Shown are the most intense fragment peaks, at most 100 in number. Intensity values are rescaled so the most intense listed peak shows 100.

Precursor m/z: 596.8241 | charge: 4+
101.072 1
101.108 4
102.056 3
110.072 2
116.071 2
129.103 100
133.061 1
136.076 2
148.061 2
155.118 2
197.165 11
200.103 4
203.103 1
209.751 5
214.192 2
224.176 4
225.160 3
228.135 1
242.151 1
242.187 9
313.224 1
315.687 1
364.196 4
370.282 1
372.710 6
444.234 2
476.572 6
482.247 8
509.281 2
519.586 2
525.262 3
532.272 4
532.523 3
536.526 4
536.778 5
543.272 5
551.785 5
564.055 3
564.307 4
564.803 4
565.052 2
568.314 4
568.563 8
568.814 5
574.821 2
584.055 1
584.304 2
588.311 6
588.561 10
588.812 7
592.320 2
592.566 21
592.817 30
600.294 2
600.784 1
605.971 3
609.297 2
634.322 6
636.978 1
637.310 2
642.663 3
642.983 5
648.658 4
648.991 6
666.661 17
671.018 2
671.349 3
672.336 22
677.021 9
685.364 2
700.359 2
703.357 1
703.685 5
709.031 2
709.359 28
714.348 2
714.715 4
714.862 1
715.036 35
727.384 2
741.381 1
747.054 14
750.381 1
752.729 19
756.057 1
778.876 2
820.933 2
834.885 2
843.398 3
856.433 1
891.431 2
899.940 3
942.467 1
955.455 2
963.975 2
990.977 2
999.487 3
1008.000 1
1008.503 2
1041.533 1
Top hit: KLKAQLEEARDQTEAVRREN - 0.99
Mods: none; Error: +4.4 ppm; Share of listed intensity explained: 42%; Backbone bonds with an ion: 11 of 19; Observed mass: 2383.267 Da
Assigned peaks: y18+++ = 715.036, precursor-NH3++++ isotope = 592.817, y17+++ = 672.336, precursor-NH3++++ = 592.566, y19+++ = 752.729, b2 = 242.187, y12+++ = 482.247, y16+++ isotope = 648.991, y6++ = 372.710, y9++ = 551.785, y18++++ isotope = 536.778, y9-NH3++ = 543.272, a1 = 101.108, b2-H2O = 224.176, y16+++ = 648.658, y6-NH3++ = 364.196, y18++++ = 536.526, b2-NH3 = 225.160, y17-NH3++ = 999.487, y15+++ = 605.971, y15-NH3++ = 899.940, y13+++ = 525.262, y14-NH3++ = 843.398, immonium E = 102.056, y17++ isotope = 1008.503, y13-NH3++ = 778.876, precursor-H2O++++ = 592.320, y12-NH3++ = 714.348, y10-H2O++ = 600.294, a2 = 214.192, y6-NH3 = 727.384, y10++ = 609.297, y16-NH3++ = 963.975, b14++ = 820.933, b3 = 370.282, immonium Q = 101.072, y17++ = 1008.000, y7-NH3 = 856.433, y10-NH3++ = 600.784, y1 = 133.061, internal LKA = 313.224

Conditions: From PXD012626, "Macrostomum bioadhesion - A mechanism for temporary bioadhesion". Sampled organism(s): Macrostomum lignano. Recorded for this sample: strain: DV1; material: tail tissue; extract: deglycosylated. Digestion of the proteins employed Lys-N. Spectra were acquired by HCD fragmentation; the instrument was Q Exactive.